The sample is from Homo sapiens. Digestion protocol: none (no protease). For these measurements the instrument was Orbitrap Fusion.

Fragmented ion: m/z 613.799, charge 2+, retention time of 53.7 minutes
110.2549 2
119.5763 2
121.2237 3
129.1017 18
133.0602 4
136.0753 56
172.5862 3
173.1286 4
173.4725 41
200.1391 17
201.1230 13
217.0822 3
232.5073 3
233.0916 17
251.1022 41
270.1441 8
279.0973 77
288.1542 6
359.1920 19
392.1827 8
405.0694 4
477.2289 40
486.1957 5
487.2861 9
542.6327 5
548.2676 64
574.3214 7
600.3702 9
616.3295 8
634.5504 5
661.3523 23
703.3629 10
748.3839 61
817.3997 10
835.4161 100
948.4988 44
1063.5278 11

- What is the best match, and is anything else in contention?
  YDLSSLAKSEGG (high, 99%)

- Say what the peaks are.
    133.0602 y2
  136.0753 imm(Y)
  173.1286 int(LS-CO)
  200.1391 int(AK)
  201.1230 int(LS)
  217.0822 int(SE)
  251.1022 a2
  270.1441 int(LSS-H2O)
  279.0973 b2
  288.1542 int(LSS)
  359.1920 int(SSLA)
  392.1827 b3
  477.2289 y5
  548.2676 y6
  661.3523 y7
  748.3839 y8
  817.3997 y9-H2O
  835.4161 y9
  948.4988 y10
  1063.5278 y11

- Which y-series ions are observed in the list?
  y2, y5, y6, y7, y8, y9, y10 and y11.

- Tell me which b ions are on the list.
  b2 and b3.

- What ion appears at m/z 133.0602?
  m/z 133.0602 is y2: the last 2 residues (GG), charge 1+.

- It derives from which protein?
  Cation-independent mannose-6-phosphate receptor (IGF2R, P11717), residues 778 to 789.